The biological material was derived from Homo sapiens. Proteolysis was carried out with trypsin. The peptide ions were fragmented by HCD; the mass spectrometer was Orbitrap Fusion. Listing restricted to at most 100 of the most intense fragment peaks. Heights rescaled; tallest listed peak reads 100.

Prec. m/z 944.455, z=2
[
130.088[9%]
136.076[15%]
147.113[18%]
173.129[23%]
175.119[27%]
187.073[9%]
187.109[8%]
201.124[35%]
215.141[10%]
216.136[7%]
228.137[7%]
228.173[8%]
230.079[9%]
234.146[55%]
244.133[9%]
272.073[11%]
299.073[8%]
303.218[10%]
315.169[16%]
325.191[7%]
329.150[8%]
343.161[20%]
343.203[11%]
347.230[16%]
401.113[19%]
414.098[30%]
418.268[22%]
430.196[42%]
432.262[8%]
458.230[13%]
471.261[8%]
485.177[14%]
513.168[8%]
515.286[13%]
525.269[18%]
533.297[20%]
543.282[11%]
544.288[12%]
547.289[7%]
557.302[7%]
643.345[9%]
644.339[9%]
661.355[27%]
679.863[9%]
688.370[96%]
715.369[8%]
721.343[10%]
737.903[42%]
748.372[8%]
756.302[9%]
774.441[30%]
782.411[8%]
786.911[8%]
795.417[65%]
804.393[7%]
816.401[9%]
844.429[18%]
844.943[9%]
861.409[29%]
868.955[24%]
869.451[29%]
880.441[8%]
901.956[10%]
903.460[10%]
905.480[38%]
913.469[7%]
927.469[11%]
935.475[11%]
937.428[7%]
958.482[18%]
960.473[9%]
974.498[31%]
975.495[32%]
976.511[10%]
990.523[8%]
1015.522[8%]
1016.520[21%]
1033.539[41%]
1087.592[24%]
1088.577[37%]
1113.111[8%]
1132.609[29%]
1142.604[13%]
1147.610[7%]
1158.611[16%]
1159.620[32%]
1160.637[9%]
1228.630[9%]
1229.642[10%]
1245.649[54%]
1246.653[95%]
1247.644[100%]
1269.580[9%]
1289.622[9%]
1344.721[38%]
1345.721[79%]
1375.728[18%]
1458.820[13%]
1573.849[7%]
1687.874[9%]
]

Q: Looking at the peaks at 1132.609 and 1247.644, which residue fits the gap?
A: Difference 115.035, in line with aspartate (D) (residue mass 115.027).

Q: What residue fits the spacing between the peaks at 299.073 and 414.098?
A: The interval measures 115.025 and matches aspartate (D), residue mass 115.027.

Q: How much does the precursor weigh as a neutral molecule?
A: 1886.895 Da, calculated as (m/z − 1.00728) × 2.

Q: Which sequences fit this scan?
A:
* C(+47.98)FDVKDVQMLQDAISK (highly likely, 90%)

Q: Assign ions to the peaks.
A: 147.11 -> y1, 234.15 -> y2, 347.23 -> y3, 418.27 -> y4, 533.30 -> y5, 661.36 -> y6, 774.44 -> y7, 905.48 -> y8, 1033.54 -> y9, 1132.61 -> y10, 1247.64 -> y11, 1375.73 -> y12, 688.37 -> y12++, 737.90 -> y13++, 795.42 -> y14++, 868.96 -> y15++, 299.07 -> b2, 414.10 -> b3, 513.17 -> b4, 130.09 -> y1-NH3, 216.14 -> y2-H2O, 515.29 -> y5-H2O, 643.35 -> y6-H2O, 1015.52 -> y9-H2O, 1016.52 -> y9-NH3, 786.91 -> y14-NH3++, 173.13 -> internal-IS-CO, 187.07 -> internal-DA, 201.12 -> internal-IS, 228.14 -> internal-VQ, 228.17 -> internal-VK, 244.13 -> internal-KD, 343.16 -> internal-DVQ, 458.23 -> internal-DVKD, 471.26 -> internal-KDVQ, 869.45 -> y15++ iso1

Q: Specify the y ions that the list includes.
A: y1, y2, y3, y4, y5, y6, y7, y8, y9, y10, y11, y12, y13, y14 and y15.

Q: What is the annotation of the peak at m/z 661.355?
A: m/z 661.355 represents y6, namely the last 6 residues (QDAISK), charge 1+.

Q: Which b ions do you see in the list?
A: b2, b3 and b4.

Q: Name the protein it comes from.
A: Hsp90 co-chaperone Cdc37 (CDC37, Q16543), residues 308 to 323.